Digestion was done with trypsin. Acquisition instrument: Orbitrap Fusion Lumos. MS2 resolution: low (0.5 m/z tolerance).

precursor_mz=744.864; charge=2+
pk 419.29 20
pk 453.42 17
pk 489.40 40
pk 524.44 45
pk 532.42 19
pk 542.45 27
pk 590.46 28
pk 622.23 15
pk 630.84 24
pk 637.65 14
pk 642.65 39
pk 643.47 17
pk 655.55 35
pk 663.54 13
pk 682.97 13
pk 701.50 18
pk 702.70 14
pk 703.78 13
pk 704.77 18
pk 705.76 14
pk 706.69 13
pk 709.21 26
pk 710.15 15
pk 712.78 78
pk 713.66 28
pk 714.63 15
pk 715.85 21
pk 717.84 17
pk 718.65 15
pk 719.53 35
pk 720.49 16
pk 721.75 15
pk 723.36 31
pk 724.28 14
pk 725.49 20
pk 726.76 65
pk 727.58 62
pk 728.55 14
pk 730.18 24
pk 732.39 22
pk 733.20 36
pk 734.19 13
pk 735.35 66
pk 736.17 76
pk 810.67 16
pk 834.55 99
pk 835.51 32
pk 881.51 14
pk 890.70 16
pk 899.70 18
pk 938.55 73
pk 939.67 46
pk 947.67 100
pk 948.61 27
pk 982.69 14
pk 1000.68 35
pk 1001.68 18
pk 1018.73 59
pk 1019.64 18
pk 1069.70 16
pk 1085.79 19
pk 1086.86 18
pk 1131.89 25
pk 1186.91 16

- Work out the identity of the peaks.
  489.40: y4+ | 590.46: y5+ +T | 719.53: y6+ +E | 834.55: y7+ +D | 947.67: y8+ +L | 1018.73: y9+ +A | 542.45: b5+ | 655.55: b6+ +L | 899.70: b8+ +DE | 1000.68: b9+ +T | 701.50: y6-H2O+ | 453.42: b4-H2O+ | 524.44: b5-H2O+ | 881.51: b8-H2O+ | 982.69: b9-H2O+ | 736.17: parent-H2O++ | 720.49: y6+ iso1 | 835.51: y7+ iso1 | 948.61: y8+ iso1 | 1001.68: b9+ iso1 | 1019.64: y9+ iso1

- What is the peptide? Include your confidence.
  - EVELALDETGEQR	near certain, 99%

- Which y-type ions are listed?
  y4, y5, y6, y7, y8 and y9.